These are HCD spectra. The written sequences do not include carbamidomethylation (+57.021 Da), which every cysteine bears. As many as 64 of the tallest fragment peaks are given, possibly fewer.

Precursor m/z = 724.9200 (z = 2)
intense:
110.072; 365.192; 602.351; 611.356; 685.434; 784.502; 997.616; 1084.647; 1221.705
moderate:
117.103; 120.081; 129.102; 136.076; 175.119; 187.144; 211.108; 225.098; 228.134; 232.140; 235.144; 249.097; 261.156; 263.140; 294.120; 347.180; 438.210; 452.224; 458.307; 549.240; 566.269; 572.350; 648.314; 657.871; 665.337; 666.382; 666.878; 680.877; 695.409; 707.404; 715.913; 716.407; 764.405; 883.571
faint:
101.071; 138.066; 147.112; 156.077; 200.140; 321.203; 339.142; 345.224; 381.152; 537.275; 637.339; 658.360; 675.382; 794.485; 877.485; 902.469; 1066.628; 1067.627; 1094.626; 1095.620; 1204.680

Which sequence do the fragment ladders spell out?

Precursor neutral mass is 1447.825 Da (m/z 724.9200, charge state 2+).

y ions: C-terminus first, starting mass water plus a proton (19.018):
y1 175.119: +156.101 = R
y2 232.140: +57.021 = G
y3 345.224: +113.084 = L/I
y4 458.307: +113.083 = L/I
y5 572.350: +114.043 = N
y6 685.434: +113.084 = L/I
y7 784.502: +99.068 = V
y8 883.571: +99.069 = V
y9 997.616: +114.045 = N
y10 1084.647: +87.031 = S
y11 1221.705: +137.058 = H
From: last y ion; to: whole peptide (MH+); difference: 227.13 = a gap that could be A + R, or L/I + N, or Q + V

b ladder from the N-terminus, baseline proton = 1.007:
b2 228.134: +227.127 = a gap that could be A + R, or L/I + N, or Q + V
b3 365.192: +137.058 = H
b4 452.224: +87.032 = S
b5 566.269: +114.045 = N
b6 665.337: +99.068 = V
b7 764.405: +99.068 = V
b8 877.485: +113.080 = L/I

What the steps support is [227.127]HSNVVLNLLGR; they leave the rest open. I and L are not distinguished.

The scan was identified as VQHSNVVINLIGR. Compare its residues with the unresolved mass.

227.127 = VQ (calculated 227.127)
Whole peptide: calculated 1447.826 Da, measured 1447.825.

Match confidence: 99%
Peak annotations:
175.119 y1
232.140 y2
345.224 y3
458.307 y4
572.350 y5
685.434 y6
784.502 y7
883.571 y8
997.616 y9
1084.647 y10
1221.705 y11
611.356 y11^2+
675.382 y12^2+
228.134 b2
365.192 b3
452.224 b4
566.269 b5
665.337 b6
764.405 b7
877.485 b8
1066.628 y10-18
1067.627 y10-17
1204.680 y11-17
602.351 y11-18^2+
666.382 y12-18^2+
666.878 y12-17^2+
211.108 b2-17
347.180 b3-18
549.240 b5-17
648.314 b6-17
200.140 a2
637.339 a6
715.913 precursor-18^2+
716.407 precursor-17^2+
225.098 int HS
339.142 int HSN
438.210 int HSNV
101.071 imm(Q)
110.072 imm(H)